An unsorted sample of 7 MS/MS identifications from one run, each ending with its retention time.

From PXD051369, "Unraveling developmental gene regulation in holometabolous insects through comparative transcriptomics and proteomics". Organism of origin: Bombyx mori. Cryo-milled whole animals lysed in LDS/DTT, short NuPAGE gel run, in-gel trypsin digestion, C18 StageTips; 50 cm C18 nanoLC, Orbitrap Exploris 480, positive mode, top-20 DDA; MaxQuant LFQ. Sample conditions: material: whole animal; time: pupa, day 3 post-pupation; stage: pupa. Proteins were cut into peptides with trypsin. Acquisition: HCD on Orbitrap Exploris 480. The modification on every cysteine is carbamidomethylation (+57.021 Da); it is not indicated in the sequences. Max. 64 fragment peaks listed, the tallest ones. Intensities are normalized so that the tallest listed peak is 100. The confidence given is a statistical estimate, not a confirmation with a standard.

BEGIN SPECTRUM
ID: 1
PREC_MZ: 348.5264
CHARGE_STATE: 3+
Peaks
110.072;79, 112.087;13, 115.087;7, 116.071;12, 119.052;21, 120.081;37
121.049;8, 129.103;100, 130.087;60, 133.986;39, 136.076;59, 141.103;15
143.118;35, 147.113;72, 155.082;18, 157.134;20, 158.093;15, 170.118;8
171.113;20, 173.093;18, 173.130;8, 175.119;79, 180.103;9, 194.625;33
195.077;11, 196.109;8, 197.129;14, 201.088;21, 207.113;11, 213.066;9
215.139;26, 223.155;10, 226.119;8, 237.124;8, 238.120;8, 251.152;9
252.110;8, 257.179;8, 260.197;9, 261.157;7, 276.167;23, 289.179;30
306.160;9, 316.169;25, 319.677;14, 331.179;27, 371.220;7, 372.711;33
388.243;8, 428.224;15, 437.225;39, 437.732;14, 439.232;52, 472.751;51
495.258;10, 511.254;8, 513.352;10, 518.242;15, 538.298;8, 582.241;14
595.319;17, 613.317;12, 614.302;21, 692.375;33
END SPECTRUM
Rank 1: VAEIGADGRR (99%)
Peak identities: 112.087 R-NH3 immonium | 143.118 a2 | 158.093 y1-NH3 | 171.113 b2 | 175.119 y1 | 194.625 y3²⁺ | 316.169 y6²⁺ | 371.220 y3-NH3 | 372.711 y7²⁺ | 388.243 y3 | 428.224 y8-H2O²⁺ | 472.751 y9²⁺ | 613.317 y6-H2O | 614.302 y6-NH3
Eluted at 26.0 min

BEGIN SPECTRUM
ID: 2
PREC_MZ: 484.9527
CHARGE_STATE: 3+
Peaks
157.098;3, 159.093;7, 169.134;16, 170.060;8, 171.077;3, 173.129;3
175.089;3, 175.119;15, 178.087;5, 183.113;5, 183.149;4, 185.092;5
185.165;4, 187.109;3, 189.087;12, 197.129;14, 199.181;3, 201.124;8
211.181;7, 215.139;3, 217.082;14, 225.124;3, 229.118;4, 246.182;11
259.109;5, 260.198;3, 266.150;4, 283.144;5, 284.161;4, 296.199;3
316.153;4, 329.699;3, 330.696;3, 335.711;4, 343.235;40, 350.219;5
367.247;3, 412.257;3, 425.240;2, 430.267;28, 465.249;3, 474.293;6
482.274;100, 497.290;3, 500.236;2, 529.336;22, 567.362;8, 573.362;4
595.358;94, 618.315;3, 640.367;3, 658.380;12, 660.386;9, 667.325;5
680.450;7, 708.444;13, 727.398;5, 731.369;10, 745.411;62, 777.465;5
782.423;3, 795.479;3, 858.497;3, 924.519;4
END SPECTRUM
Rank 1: RPIDLISEVSPVK (99%)
Peak identities: 157.098 int SP-CO | 169.134 int PV-CO | 173.129 int IS-CO | 175.119 b3-H2O²⁺ | 183.113 int IS-H2O | 185.092 int SP | 187.109 int VS | 189.087 int SE-CO | 197.129 int PV | 201.124 int IS | 217.082 int SE | 229.118 int ID | 246.182 y2 | 266.150 int VSP-H2O | 284.161 int VSP | 316.153 int SEV | 343.235 y3 | 350.219 b3-NH3 | 367.247 b3 | 412.257 y4-H2O | 430.267 y4 | 465.249 b4-NH3 | 482.274 b4 | 529.336 y5 | 567.362 a5 | 595.358 b5 | 640.367 y6-H2O | 658.380 y6 | 680.450 a6 | 708.444 b6 | 727.398 y7-H2O | 745.411 y7 | 777.465 b7-H2O | 795.479 b7 | 858.497 y8 | 924.519 b8
Eluted at 87.4 min

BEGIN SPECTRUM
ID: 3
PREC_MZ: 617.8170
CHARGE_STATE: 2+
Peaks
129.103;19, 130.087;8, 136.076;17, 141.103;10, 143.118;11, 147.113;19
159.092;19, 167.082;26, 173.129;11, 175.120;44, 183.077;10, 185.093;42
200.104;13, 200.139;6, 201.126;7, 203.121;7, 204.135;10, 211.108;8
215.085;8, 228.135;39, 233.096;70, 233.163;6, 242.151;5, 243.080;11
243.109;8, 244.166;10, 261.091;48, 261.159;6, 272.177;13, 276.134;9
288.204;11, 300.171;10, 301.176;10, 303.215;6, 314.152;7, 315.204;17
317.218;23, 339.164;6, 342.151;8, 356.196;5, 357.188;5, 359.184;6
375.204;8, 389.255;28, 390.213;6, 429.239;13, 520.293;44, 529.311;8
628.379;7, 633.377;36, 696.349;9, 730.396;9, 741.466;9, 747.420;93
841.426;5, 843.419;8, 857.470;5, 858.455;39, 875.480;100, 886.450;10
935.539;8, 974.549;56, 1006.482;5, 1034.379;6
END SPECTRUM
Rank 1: EMVQNLMTIR (99%)
Peak identities: 175.120 y1 | 200.139 int VQ-CO | 228.135 int VQ | 233.096 a2 | 243.080 b2-H2O | 243.109 int QN | 261.091 b2 | 288.204 y2 | 342.151 b3-H2O | 356.196 int QNL | 389.255 y3 | 429.239 y7-H2O²⁺ | 520.293 y4 | 633.377 y5 | 730.396 y6-NH3 | 747.420 y6 | 857.470 y7-H2O | 858.455 y7-NH3 | 875.480 y7 | 974.549 y8
Eluted at 81.3 min

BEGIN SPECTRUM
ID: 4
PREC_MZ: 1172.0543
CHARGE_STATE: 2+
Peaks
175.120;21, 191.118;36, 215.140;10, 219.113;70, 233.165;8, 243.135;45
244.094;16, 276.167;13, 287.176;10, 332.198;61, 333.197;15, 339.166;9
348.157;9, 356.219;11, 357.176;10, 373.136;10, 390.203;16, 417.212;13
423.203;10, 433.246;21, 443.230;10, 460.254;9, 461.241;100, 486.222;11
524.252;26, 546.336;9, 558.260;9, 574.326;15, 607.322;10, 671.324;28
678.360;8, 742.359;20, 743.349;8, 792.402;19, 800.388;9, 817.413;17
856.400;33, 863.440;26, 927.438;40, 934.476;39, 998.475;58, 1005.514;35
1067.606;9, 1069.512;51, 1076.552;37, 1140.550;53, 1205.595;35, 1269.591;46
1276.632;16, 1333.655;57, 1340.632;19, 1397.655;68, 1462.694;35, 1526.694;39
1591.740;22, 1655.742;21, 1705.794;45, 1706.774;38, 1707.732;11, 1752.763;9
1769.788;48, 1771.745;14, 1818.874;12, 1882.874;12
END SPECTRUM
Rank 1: AFIEINEEGAEAAAANAFTM(ox)TR (99%)
Peak identities: 175.120 y1 | 191.118 a2 | 215.140 int IE-CO | 219.113 b2 | 243.135 int IE | 244.094 int NE | 276.167 y2 | 332.198 b3 | 339.166 int EIN-H2O | 356.219 int IEI | 357.176 int EIN | 373.136 int NEE | 390.203 int FIE | 423.203 y3 | 433.246 a4 | 443.230 b4-H2O | 460.254 y4-CH4SO | 461.241 b4 | 486.222 int EINE | 524.252 y4 | 574.326 b5 | 607.322 y5-CH4SO | 671.324 y5 | 678.360 y6-CH4SO | 742.359 y6 | 792.402 y7-CH4SO | 800.388 b7-NH3 | 817.413 b7 | 856.400 y7 | 863.440 y8-CH4SO | 927.438 y8 | 934.476 y9-CH4SO | 998.475 y9 | 1005.514 y10-CH4SO | 1069.512 y10 | 1076.552 y11-CH4SO | 1140.550 y11 | 1205.595 y12-CH4SO | 1269.591 y12 | 1276.632 y13-CH4SO | 1333.655 y14-CH4SO | 1340.632 y13 | 1397.655 y14 | 1462.694 y15-CH4SO | 1526.694 y15 | 1591.740 y16-CH4SO | 1655.742 y16 | 1705.794 y17-CH4SO | 1752.763 y17-NH3 | 1769.788 y17 | 1818.874 y18-CH4SO | 1882.874 y18
Eluted at 101.9 min

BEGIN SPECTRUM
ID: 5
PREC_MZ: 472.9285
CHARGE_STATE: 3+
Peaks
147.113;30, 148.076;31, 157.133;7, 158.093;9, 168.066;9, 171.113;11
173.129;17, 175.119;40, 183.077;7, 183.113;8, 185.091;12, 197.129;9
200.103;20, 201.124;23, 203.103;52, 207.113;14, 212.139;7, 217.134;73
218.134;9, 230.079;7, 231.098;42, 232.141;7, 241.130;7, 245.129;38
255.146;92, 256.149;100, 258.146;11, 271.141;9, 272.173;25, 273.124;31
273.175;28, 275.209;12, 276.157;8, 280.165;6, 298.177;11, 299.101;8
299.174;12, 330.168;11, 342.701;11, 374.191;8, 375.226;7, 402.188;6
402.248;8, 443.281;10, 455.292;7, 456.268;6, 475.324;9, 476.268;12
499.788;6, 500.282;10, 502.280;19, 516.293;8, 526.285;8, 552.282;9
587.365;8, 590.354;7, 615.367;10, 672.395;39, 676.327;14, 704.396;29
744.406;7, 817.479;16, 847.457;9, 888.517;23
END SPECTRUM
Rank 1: TEVAQAINDSLKK (99%)
Peak identities: 147.113 y1 | 203.103 a2 | 231.098 b2 | 271.141 int AQA | 275.209 y2 | 299.174 int VAQ | 330.168 b3 | 475.324 y4 | 499.788 y9-H2O²⁺ | 500.282 y9-NH3²⁺ | 590.354 y5 | 704.396 y6 | 817.479 y7 | 888.517 y8
Eluted at 53.0 min

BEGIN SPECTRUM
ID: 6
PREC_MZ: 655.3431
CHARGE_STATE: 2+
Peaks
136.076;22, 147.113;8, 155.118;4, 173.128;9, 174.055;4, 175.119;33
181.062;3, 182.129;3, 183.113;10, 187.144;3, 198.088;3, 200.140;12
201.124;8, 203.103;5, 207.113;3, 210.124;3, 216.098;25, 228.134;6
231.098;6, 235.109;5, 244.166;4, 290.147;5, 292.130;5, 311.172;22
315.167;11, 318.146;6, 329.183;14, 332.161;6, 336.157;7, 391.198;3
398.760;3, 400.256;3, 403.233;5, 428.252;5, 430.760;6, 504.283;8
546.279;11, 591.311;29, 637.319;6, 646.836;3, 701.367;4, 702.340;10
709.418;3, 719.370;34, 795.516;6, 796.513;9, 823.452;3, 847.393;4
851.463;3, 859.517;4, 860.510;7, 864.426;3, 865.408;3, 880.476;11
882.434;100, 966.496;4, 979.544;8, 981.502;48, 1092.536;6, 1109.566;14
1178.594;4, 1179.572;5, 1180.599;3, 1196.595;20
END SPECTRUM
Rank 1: ISQVYQSTLDR (99%)
Peak identities: 136.076 Y immonium | 173.128 a2 | 175.119 y1 | 183.113 b2-H2O | 198.088 int SQ-H2O | 200.140 int QV-CO | 201.124 b2 | 216.098 int SQ | 228.134 int QV | 290.147 y2 | 292.130 int YQ | 311.172 b3-H2O | 315.167 int SQV | 329.183 b3 | 391.198 int QVY | 400.256 a4 | 403.233 y3 | 428.252 b4 | 504.283 y4 | 546.279 y9-H2O²⁺ | 591.311 b5 | 646.836 p-NH3²⁺ | 701.367 b6-H2O | 702.340 b6-NH3 | 719.370 b6 | 864.426 y7-H2O | 865.408 y7-NH3 | 882.434 y7 | 981.502 y8 | 1092.536 y9-NH3 | 1109.566 y9 | 1178.594 y10-H2O | 1179.572 y10-NH3 | 1196.595 y10
Eluted at 51.0 min

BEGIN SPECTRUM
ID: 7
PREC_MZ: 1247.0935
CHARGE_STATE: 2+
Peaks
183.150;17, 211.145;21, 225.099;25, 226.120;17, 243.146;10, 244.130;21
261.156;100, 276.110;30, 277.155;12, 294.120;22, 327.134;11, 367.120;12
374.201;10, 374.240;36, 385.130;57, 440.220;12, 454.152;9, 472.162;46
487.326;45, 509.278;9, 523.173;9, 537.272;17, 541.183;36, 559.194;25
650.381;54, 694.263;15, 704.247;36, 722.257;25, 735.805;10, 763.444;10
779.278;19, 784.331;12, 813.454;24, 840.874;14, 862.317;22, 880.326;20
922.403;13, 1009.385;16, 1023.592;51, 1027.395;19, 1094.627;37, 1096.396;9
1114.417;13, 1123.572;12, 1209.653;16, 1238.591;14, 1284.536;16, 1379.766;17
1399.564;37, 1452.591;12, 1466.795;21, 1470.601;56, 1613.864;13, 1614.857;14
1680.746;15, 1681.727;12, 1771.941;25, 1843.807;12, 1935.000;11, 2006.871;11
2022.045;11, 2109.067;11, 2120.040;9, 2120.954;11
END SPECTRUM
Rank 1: SCHSSYGTFSGLDAPLYYLINK (99%)
Peak identities: 183.150 int PL-CO | 211.145 int PL | 225.099 int HS | 243.146 y2-H2O | 244.130 y2-NH3 | 261.156 y2 | 277.155 int LY | 327.134 int YY | 367.120 b3-H2O | 374.240 y3 | 385.130 b3 | 440.220 int LYY | 454.152 b4-H2O | 472.162 b4 | 487.326 y4 | 537.272 int PLYY | 541.183 b5-H2O | 559.194 b5 | 694.263 a6 | 704.247 b6-H2O | 722.257 b6 | 735.805 b14²⁺ | 763.444 int PLYYLI | 779.278 b7 | 784.331 b15²⁺ | 813.454 y6 | 840.874 b16²⁺ | 862.317 b8-H2O | 880.326 b8 | 922.403 b17²⁺ | 1009.385 b9-H2O | 1023.592 y8 | 1027.395 b9 | 1094.627 y9 | 1123.572 y20²⁺ | 1209.653 y10 | 1238.591 p-NH3²⁺ | 1284.536 b12 | 1379.766 y12 | 1399.564 b13 | 1452.591 b14-H2O | 1466.795 y13 | 1470.601 b14 | 1613.864 y14 | 1614.857 y14 13C | 1680.746 b16 | 1771.941 y16 | 1843.807 b17 | 1935.000 y17 | 2006.871 b18 | 2022.045 y18 | 2109.067 y19
Eluted at 110.3 min